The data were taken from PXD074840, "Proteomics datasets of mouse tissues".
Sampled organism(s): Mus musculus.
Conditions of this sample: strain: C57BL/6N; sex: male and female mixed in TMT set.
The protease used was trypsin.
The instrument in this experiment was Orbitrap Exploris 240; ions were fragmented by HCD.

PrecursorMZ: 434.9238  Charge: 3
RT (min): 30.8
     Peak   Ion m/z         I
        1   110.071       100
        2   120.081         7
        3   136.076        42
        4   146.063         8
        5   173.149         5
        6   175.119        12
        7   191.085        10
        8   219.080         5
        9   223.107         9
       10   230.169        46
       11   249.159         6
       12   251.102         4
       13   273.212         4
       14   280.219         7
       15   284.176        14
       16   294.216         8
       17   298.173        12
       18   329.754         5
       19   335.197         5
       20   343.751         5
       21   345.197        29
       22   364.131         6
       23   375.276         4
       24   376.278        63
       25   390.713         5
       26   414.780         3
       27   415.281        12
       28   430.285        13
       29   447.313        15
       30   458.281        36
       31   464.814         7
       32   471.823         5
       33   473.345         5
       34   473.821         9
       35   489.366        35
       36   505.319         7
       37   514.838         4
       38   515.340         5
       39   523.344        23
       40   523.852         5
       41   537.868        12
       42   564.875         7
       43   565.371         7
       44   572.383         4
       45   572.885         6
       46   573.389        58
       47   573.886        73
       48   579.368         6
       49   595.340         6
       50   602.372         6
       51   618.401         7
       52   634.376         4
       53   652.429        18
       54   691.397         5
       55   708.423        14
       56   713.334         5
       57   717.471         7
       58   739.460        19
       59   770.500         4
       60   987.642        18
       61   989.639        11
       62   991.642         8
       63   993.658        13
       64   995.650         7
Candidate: (+229.16)-DIHGQFK(+229.16)
Est. probability: 99%
Calculated mass: 1301.7498 Da; Mass error: -0.1 ppm; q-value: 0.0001; From protein: Protein transport protein Sec23A (Sec23a, Q01405); Residues: 393-399; Protein's organism: Mus musculus; Neutral mass: 1301.750 Da; Order taken from the database: G4-Q5
Fragment ions: [(110.071, "Imm-H"), (120.081, "Imm-F"), (230.169, "cleaved tag"), (298.173, "b3 2+"), (345.197, "b1"), (376.278, "y1"), (390.713, "b5 2+"), (430.285, "a2"), (458.281, "b2"), (523.344, "y2"), (595.340, "b3"), (634.376, "y3-NH3"), (691.397, "y4-NH3"), (708.423, "y4")]